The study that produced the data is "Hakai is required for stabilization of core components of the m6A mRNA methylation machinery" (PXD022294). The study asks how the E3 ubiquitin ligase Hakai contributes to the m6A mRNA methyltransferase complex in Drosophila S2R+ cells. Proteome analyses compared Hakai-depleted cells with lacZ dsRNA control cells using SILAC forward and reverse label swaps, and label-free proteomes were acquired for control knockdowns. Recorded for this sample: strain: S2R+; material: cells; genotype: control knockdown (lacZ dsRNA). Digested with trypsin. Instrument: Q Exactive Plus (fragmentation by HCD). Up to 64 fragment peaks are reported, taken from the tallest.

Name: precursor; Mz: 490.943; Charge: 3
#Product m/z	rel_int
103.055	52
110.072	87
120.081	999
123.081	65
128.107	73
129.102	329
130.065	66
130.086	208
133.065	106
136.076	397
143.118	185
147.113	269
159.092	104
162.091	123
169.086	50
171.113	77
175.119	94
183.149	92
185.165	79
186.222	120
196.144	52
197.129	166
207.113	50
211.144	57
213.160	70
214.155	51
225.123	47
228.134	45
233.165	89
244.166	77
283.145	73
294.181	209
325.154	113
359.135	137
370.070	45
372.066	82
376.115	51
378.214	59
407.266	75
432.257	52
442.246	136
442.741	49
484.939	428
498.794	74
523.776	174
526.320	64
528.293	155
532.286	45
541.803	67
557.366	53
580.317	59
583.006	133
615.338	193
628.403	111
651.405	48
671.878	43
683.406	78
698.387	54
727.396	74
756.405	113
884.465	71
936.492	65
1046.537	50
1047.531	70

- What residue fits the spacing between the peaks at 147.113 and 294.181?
  With a residue mass of 147.068, phenylalanine (F) matches the gap of 147.068.

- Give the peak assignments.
  120.08  immonium F
129.10  y1-H2O+
130.09  y1-NH3+
136.08  immonium Y
147.11  y1+
214.16  a2+
225.12  b2-NH3+
294.18  y2+
378.21  b6-H2O++
407.27  y3+
442.25  b7-H2O++
484.94  prec-H2O+++
523.78  b8-H2O++
528.29  b4-NH3+
532.29  internal-FRLD
541.80  y8++
580.32  b9-H2O++
615.34  y9++
671.88  y10++
698.39  y5+
756.41  b6-NH3+
884.47  b7-NH3+
1046.54  b8-H2O+
1047.53  b8-NH3+

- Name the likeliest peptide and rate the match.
  #1 QLFRLDQYLFK (prob. 0.99)

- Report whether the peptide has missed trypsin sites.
  1 skipped, after R4.

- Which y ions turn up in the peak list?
  y1, y2, y3, y5, y8, y9 and y10.